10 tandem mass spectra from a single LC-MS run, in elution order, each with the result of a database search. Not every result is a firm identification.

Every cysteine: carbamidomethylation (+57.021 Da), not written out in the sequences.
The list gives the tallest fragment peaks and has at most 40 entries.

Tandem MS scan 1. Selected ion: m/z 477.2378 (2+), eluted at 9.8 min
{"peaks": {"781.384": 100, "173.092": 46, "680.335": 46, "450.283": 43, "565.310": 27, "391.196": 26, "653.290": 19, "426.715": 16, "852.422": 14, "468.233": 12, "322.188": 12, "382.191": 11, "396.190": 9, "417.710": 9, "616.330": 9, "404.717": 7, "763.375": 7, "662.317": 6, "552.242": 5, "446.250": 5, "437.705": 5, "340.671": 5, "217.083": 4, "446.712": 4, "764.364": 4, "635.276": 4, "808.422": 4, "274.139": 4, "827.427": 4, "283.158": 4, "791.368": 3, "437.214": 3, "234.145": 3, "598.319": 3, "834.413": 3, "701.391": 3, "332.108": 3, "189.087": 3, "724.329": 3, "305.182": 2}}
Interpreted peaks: b2 (173.092) | internal-TD-28 (189.087) | internal-TD (217.083) | b3 (274.139) | y4^2+ (283.158) | internal-TDD (332.108) | y5^2+ (340.671) | y6-18^2+ (382.191) | y6^2+ (391.196) | y7-18^2+ (417.710) | y7^2+ (426.715) | y3 (450.283) | precursor-18^2+ (468.233) | y4 (565.310) | y5 (680.335) | y6-18 (763.375) | y6-17 (764.364) | y6 (781.384) | y7-18 (834.413) | y7 (852.422)
Potential peptides:
- TATDDFRK - secure, 99%

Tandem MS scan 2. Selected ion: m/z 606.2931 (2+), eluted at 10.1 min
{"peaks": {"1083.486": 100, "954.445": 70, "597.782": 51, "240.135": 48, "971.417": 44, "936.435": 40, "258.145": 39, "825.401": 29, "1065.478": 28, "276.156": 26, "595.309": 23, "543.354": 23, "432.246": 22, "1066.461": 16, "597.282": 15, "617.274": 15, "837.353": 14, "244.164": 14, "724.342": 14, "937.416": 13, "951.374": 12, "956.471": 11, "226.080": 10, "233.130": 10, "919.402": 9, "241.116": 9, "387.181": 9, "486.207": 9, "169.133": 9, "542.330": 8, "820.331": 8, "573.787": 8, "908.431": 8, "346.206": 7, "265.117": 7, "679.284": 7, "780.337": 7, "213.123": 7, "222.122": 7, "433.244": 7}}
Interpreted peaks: b2-18 (240.135) | b2-17 (241.116) | b2 (258.145) | y2 (276.156) | b3 (387.181) | y4 (432.246) | y5 (595.309) | precursor-18^2+ (597.282) | precursor-17^2+ (597.782) | b5 (617.274) | y6 (724.342) | b6 (780.337) | b7-17 (820.331) | y7 (825.401) | b7 (837.353) | a8 (908.431) | b8-17 (919.402) | b8 (936.435) | y8-17 (937.416) | y8 (954.445) | b9 (1065.478) | y9-17 (1066.461) | y9 (1083.486)
Potential peptides:
- KEETEYGVEK - secure, 99%

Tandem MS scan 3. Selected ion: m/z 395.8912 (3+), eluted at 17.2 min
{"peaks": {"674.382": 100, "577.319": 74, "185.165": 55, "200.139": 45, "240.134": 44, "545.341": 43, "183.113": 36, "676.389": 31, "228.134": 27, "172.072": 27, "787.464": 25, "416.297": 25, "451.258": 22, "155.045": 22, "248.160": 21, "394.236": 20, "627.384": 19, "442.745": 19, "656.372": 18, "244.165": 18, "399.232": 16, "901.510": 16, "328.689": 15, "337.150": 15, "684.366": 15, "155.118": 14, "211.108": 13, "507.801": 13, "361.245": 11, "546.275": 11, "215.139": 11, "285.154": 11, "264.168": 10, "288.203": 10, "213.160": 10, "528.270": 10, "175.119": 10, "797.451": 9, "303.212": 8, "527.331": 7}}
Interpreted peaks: b2-17 (155.045) | b2 (172.072) | y3-17^2+ (200.139) | internal-NI (228.134) | y4-18^2+ (264.168) | b3 (285.154) | y2 (303.212) | y5-18^2+ (328.689) | y6^2+ (394.236) | internal-ELR (399.232) | y3 (416.297) | y7-17^2+ (442.745) | y7^2+ (451.258) | y8^2+ (507.801) | y4-18 (527.331) | y4 (545.341) | y5-18 (656.372) | y5 (674.382) | y6 (787.464) | y7 (901.510)
Potential peptides:
- GNINIEELRK - secure, 99%

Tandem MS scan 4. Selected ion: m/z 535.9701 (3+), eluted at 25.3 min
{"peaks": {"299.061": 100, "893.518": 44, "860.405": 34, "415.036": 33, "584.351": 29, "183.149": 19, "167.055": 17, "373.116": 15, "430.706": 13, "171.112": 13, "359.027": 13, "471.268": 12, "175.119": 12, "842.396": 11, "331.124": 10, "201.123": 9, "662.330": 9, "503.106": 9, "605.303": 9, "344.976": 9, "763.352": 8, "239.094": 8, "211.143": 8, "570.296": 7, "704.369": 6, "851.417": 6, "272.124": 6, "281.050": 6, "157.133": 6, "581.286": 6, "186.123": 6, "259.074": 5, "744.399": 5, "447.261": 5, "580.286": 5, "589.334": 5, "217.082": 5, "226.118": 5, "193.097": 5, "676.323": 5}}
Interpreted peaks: b2 (171.112) | y8^2+ (447.261) | y5 (570.296) | y8 (893.518)
Potential peptides:
- VAISENVPLIHQASK - outside chance, 30%
- VAISENVPLLHQASK - outside chance, 30%
- none of these - uncertain, 40%
Leucine and isoleucine cannot be told apart here.

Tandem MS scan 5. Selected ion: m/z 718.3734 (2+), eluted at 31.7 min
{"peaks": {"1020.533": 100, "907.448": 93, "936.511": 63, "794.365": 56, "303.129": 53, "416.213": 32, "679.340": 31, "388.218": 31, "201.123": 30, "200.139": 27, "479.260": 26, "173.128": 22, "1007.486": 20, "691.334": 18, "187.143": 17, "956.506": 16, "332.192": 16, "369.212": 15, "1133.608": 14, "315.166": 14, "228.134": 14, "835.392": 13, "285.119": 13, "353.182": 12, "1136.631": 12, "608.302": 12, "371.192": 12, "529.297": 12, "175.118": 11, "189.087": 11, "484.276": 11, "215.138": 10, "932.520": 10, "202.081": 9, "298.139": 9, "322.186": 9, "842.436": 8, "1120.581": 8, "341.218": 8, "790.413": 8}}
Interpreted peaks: b2 (189.087) | y2-18 (200.139) | y2-17 (201.123) | internal-SN (202.081) | internal-NI (228.134) | b3-18 (285.119) | b3 (303.129) | y3-17 (315.166) | y3 (332.192) | internal-NIL (341.218) | a4 (388.218) | b4 (416.213) | y4 (479.260) | b5 (529.297) | y5 (608.302) | y6 (679.340) | y7 (794.365) | y8 (907.448) | y9 (1020.533) | y10 (1133.608)
Potential peptides:
- TSNILLDAEFNAK - secure, 99%

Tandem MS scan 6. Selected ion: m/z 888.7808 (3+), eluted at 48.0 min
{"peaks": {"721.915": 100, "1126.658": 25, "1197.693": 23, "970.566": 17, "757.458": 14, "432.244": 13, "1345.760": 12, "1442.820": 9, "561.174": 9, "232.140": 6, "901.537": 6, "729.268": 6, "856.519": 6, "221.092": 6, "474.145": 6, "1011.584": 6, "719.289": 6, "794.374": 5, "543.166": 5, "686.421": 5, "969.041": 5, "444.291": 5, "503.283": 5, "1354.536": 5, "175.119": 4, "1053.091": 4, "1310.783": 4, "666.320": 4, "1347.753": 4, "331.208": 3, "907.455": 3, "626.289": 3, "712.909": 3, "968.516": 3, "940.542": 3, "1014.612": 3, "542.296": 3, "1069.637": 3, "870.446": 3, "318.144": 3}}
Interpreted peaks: y1 (175.119) | y2 (232.140) | y3 (331.208) | y4 (444.291) | b5 (474.145) | b6-18 (543.166) | b6 (561.174) | y6 (686.421) | b8 (729.268) | y7 (757.458) | y8 (856.519) | y9 (970.566) | y10 (1069.637) | y11 (1126.658) | y12 (1197.693) | y13 (1310.783) | b15 (1354.536)
Potential peptides:
- DGDDASPAPSAAGNQLAGVNVAELLVGR - secure, 99%
Likely interfering peptide: YGLPPSFLSVVLAPSTK (2+, m/z 888.50): b2 (221.092) | y4 (432.244) | y5 (503.283) | y9 (901.537) | y10 (1014.612) | y14 (1442.820)

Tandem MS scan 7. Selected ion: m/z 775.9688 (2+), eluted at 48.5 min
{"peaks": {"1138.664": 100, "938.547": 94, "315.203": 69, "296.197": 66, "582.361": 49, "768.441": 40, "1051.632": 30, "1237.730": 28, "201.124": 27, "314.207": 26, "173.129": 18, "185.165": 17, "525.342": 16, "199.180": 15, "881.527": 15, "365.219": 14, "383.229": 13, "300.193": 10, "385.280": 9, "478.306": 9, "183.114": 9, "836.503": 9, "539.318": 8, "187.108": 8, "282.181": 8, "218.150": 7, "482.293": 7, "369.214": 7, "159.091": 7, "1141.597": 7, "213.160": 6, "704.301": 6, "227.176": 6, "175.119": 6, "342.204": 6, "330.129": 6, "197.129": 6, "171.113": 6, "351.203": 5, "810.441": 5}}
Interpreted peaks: imm. W (159.091) | internal-LG (171.113) | a2 (173.129) | b2-18 (183.114) | internal-LV-28 (185.165) | internal-VS (187.108) | b2 (201.124) | internal-LV (213.160) | y2 (218.150) | internal-LPA (282.181) | b3-18 (296.197) | internal-SLV (300.193) | b3 (314.207) | y3 (315.203) | internal-GPLP (365.219) | b5-18 (482.293) | y5 (525.342) | y6 (582.361) | y7 (768.441) | y8 (881.527) | y9 (938.547) | y10 (1051.632) | y11 (1138.664) | y12 (1237.730)
Potential peptides:
- LSLVSLGLWGPLPAK - secure, 99%

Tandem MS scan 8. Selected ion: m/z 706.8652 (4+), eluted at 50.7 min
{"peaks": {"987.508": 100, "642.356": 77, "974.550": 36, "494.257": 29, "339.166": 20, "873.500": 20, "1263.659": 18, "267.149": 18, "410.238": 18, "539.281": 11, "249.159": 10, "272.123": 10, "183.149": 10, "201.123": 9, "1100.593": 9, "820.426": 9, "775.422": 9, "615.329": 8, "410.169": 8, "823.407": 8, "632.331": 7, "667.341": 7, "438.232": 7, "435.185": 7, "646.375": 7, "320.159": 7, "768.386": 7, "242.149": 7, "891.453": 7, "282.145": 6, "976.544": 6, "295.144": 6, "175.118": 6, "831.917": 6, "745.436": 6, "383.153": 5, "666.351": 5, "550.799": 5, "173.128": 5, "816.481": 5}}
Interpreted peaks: internal-LS-28 (173.128) | y1 (175.118) | internal-LS (201.123) | internal-LQ (242.149) | a2 (267.149) | internal-DGV (272.123) | b2 (295.144) | internal-GVY (320.159) | b3 (410.169) | internal-DGVY (435.185) | y8^2+ (494.257) | y9^2+ (550.799) | y10^2+ (632.331) | y6 (775.422) | b7 (820.426) | y14-17^2+ (823.407) | y14^2+ (831.917) | b8 (891.453) | y8 (987.508) | y9 (1100.593) | y10 (1263.659)
Potential peptides:
- FFDPLSLAGTLQDGVYIPDTEKLER - probable, 90%

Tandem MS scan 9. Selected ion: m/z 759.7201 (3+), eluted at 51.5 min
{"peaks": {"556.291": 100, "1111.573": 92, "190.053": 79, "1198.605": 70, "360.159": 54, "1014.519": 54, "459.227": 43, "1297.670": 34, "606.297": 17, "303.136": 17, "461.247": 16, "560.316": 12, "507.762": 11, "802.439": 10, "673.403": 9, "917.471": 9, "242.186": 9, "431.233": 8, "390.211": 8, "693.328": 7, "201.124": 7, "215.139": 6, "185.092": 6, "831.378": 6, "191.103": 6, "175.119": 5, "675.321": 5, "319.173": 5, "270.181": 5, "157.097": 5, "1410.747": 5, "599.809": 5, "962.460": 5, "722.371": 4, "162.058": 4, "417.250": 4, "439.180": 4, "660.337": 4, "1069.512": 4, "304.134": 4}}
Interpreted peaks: internal-GV (157.097) | a1 (162.058) | y1 (175.119) | internal-SP (185.092) | b1 (190.053) | internal-SI (201.124) | internal-LGV (270.181) | b2 (303.136) | y3 (319.173) | b3 (360.159) | y4 (390.211) | internal-LGVF (417.250) | a4 (431.233) | internal-PPDE (439.180) | b4 (459.227) | y5 (461.247) | y10^2+ (507.762) | y11^2+ (556.291) | y6 (560.316) | y12^2+ (599.809) | b5 (606.297) | y7 (673.403) | b6-18 (675.321) | b6 (693.328) | y8 (802.439) | y9 (917.471) | b9-18 (962.460) | y10 (1014.519) | y11 (1111.573) | y12 (1198.605) | y13 (1297.670) | y14 (1410.747)
Potential peptides:
- (+42.01)-M(+15.99)LGVFSSSIVSPPDELVAAGSR - secure, 99%

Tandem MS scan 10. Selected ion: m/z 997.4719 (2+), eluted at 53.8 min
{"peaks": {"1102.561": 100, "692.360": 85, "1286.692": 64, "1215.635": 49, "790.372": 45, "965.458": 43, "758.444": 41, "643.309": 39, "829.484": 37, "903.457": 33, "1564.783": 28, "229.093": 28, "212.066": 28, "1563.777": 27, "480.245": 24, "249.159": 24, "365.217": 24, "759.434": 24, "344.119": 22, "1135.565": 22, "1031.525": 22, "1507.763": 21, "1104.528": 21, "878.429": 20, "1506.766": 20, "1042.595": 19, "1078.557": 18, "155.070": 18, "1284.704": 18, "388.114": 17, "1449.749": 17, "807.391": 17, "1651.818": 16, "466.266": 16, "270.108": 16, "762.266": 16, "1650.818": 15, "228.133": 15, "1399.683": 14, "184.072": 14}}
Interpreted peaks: b2-17 (212.066) | b2 (229.093) | b3 (344.119) | y3 (365.217) | y4 (480.245) | y5 (643.309) | b8-17 (762.266) | y6 (790.372) | y7 (903.457) | y8 (1031.525) | y9 (1102.561) | y10 (1215.635) | y11 (1286.692) | y12 (1449.749) | y13 (1506.766) | y13 13C (1507.763) | y14 (1563.777) | y14 13C (1564.783) | y15 (1650.818) | y15 13C (1651.818)
Potential peptides:
- NNDSGGYAIAQIFYDAFK - secure, 99%

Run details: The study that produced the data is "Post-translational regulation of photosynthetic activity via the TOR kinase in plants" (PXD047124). The sample under study is from Nicotiana benthamiana. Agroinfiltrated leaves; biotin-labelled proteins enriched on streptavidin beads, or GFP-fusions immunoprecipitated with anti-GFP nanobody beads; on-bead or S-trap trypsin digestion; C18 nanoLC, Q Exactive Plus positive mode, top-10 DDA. Conditions of this sample: material: leaf; treatment: biotin labelling; extract: streptavidin enrichment of biotinylated proteins. Protein cleavage by trypsin. The technique used to fragment the peptides was HCD.